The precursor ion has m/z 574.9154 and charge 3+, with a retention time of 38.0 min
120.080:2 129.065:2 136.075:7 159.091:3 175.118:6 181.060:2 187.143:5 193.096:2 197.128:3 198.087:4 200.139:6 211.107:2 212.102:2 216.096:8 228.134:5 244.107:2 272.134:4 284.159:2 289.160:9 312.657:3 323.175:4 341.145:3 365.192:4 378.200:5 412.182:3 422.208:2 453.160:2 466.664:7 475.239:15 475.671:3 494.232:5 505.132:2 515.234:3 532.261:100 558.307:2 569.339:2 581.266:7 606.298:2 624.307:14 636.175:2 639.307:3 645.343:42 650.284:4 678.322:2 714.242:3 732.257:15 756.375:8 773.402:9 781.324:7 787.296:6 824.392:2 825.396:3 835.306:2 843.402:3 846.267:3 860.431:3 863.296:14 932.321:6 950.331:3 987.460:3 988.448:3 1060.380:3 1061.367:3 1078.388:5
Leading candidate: NIHESC[+47.9847]MSQIGWNR (90%)
Mods: trioxidation on C6
Chemical formula: C69H107N23O25S2
Monoisotopic mass: 1721.7250 Da
Error: -0.4 ppm
Intensity explained: 77%
Backbone bonds with an ion: 12 of 13
Protein match: Glucose-6-phosphate 1-dehydrogenase (G6PD, P11413)
Protein positions: 153-166
Species: Homo sapiens
Order taken from the database: N1-I2
Explained peaks: y4 = 532.261, y5 = 645.343, y3 = 475.239, b6 = 732.257, b7 = 863.296, y6 = 773.402, y2 = 289.160, internal SQ = 216.096, y6-NH3 = 756.375, b5 = 581.266, b8-H2O++ = 466.664, y1 = 175.118, a2 = 200.139, b8-H2O = 932.321, b2 = 228.134, b4 = 494.232, b9 = 1078.388, y2-NH3 = 272.134, internal SQ-H2O = 198.087, b3 = 365.192, y5++ = 323.175, b6-H2O = 714.242, b7-NH3 = 846.267, y7 = 860.431, b9-NH3 = 1061.367, y4-NH3 = 515.234, y7-NH3 = 843.402, b8++ = 475.671, b8 = 950.331, imm. W = 159.091, b9-H2O = 1060.380, internal GW = 244.107, a7 = 835.306, internal HESC[+47.9847] = 505.132, y7-NH3++ = 422.208, b2-NH3 = 211.107

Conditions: Organism(s): Homo sapiens. Conditions of this sample: strain: HEK293T; material: immunoprecipitated Flag-tagged G6PD (gel band); extract: anti-Flag immunoprecipitation, in-gel tryptic digest. The protease here was trypsin. The instrument in this experiment was Q Exactive; ions were fragmented by HCD.